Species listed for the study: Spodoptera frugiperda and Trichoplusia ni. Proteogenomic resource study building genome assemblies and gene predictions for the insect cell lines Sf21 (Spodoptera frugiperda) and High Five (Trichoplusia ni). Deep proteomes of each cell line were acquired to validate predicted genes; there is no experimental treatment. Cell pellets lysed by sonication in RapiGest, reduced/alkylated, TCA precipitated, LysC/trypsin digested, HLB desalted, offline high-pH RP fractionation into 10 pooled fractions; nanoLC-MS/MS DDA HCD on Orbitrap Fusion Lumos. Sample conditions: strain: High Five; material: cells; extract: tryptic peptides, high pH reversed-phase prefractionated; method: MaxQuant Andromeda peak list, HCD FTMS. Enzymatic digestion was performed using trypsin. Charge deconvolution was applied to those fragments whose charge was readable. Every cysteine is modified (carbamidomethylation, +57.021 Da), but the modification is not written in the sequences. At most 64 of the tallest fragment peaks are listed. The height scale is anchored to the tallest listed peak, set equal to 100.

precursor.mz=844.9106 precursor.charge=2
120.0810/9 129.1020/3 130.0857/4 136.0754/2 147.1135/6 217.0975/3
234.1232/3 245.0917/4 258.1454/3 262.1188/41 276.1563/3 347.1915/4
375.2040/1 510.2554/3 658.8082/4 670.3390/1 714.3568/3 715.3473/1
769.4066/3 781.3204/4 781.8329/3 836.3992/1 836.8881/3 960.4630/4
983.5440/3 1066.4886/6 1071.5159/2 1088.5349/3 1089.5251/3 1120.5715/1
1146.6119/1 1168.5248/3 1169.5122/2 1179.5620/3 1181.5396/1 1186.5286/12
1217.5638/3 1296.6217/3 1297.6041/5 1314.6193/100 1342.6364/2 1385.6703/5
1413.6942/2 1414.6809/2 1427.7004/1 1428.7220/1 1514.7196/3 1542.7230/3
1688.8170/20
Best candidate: FNIPEQSVELYAEK, carrying a sodium ion in place of a proton (+21.982 Da) at an undetermined site
Match probability: 90%
Other contenders: nothing close
Peak assignments: {"y11": 1314.6193, "b2": 262.1188, "p": 1688.8170, "Imm-F": 120.0810, "y1": 147.1135, "b9": 1066.4886, "y11-NH3": 1297.6041, "a12": 1385.6703, "y3": 347.1915, "y8": 960.4630, "b2-NH3": 245.0917, "y1-NH3": 130.0857, "y11-H2O": 1296.6217, "a13": 1514.7196, "y12++": 714.3568, "y9": 1088.5349, "y2-H2O": 258.1454, "y1-H2O": 129.1020, "a2": 234.1232, "y10": 1217.5638, "b13": 1542.7230, "y2": 276.1563, "b10": 1179.5620, "y4": 510.2554, "Imm-Y": 136.0754, "y9-NH3": 1071.5159, "b11": 1342.6364, "b12": 1413.6942, "y12": 1427.7004, "b3": 375.2040, "p-NH3++": 836.3992}